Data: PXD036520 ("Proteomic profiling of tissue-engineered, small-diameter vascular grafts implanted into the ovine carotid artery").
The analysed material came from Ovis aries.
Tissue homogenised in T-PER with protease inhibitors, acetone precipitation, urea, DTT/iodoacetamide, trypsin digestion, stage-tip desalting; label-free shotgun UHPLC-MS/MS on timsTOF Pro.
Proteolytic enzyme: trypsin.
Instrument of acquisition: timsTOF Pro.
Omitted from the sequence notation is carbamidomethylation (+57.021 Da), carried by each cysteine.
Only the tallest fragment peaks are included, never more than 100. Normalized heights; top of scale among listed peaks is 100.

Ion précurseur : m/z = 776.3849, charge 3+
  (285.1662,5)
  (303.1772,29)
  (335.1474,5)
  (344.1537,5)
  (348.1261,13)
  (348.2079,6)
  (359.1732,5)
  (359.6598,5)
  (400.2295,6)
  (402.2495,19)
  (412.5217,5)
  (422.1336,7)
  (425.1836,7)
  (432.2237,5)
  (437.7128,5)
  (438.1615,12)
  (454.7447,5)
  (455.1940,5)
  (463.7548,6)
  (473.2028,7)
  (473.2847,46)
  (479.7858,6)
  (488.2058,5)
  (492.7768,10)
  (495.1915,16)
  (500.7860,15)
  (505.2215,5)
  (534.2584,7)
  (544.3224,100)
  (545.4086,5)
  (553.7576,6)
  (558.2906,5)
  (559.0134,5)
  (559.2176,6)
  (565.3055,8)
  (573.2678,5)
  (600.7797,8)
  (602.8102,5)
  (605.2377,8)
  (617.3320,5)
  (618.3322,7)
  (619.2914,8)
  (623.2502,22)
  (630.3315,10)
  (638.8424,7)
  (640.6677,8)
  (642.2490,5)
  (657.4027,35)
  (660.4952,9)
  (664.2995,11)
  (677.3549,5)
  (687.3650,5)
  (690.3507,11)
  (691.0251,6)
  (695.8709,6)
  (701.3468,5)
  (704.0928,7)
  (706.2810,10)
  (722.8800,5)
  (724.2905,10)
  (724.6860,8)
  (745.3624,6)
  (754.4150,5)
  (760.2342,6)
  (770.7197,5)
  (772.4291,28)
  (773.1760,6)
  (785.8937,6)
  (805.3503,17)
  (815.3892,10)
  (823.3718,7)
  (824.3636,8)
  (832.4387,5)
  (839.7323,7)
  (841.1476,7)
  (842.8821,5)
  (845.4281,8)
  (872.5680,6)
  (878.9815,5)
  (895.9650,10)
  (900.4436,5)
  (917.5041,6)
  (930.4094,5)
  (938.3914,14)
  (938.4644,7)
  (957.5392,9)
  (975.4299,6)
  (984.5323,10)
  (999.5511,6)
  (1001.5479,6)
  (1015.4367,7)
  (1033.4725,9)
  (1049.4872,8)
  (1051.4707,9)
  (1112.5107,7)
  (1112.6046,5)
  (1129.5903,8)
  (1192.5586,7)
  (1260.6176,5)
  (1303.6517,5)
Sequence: TDMFQTVDLFEGK(carb)DLAAVQR
Estimated probability: 0.90
Modifications: carbamylation on K13 | Formula: C101H159N27O34S | Calculated monoisotopic mass: 2326.1263 Da | Precursor mass error: +2.8 ppm | Bond coverage: 15 of 19 | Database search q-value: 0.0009 | Measured neutral mass: 2326.133 Da | Residues whose order the peaks leave open: T1-M3, G12-K13, Q19-R20
Fragment assignments:
303.1772: y2
402.2495: y3
473.2847: y4
544.3224: y5
657.4027: y6
772.4291: y7
500.7860: y9++
1129.5903: y10
565.3055: y10++
638.8424: y11++
348.1261: b3
495.1915: b4
623.2502: b5
724.2905: b6
823.3718: b7
938.3914: b8
1051.4707: b9
285.1662: y2-H2O
754.4150: y7-H2O
463.7548: y8-NH3++
630.3315: y11-NH3++
605.2377: b5-H2O
706.2810: b6-H2O
805.3503: b7-H2O
1033.4725: b9-H2O
770.7197: parent-NH3+++
473.2028: internal-EGK(carb)D